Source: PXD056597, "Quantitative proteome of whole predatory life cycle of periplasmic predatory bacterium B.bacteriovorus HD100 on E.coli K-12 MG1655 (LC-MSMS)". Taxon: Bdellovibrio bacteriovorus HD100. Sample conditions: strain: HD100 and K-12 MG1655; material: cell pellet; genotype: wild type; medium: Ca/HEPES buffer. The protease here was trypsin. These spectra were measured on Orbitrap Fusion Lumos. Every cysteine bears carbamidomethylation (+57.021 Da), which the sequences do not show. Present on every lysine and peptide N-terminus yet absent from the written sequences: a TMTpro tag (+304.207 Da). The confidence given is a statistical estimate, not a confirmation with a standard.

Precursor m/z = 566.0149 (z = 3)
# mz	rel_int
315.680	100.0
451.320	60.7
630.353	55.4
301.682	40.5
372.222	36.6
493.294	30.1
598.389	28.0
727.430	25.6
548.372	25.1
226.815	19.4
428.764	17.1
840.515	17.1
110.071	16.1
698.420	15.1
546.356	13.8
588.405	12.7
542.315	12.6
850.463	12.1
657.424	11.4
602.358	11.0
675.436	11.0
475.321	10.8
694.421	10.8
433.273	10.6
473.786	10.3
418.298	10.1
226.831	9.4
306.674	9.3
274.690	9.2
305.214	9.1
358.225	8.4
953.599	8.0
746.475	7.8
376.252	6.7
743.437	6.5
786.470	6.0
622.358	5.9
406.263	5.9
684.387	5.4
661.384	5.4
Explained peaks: {"y1+": 451.320, "y2+": 598.389, "y3+": 727.430, "y4+": 840.515, "y5+": 953.599, "b1+": 406.263, "b2+": 493.294, "b3+": 630.353, "b3++": 315.680, "b4+": 743.437, "b4++": 372.222, "b5++": 428.764, "b3-H2O++": 306.674, "a3+": 602.358, "imm H": 110.071, "whole tag": 305.214}
Best candidate: TSHILIEFK
ID confidence: confident
Mods: only the fixed ones
Chemical formula: C67[13C]14H132N14[15N]4O20
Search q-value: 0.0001
Protein match: peptidylprolyl isomerase (ppiD, Q6MRQ5)
Location: 125-133
Taxon: Bdellovibrio bacteriovorus
Stretches of unproven order: none
Probably mixed in: LGLSAQEGWK (3+, m/z 566.34): b2+ 475.321, b3+ 588.405, b4+ 675.436, y3+ 694.421, b5+ 746.475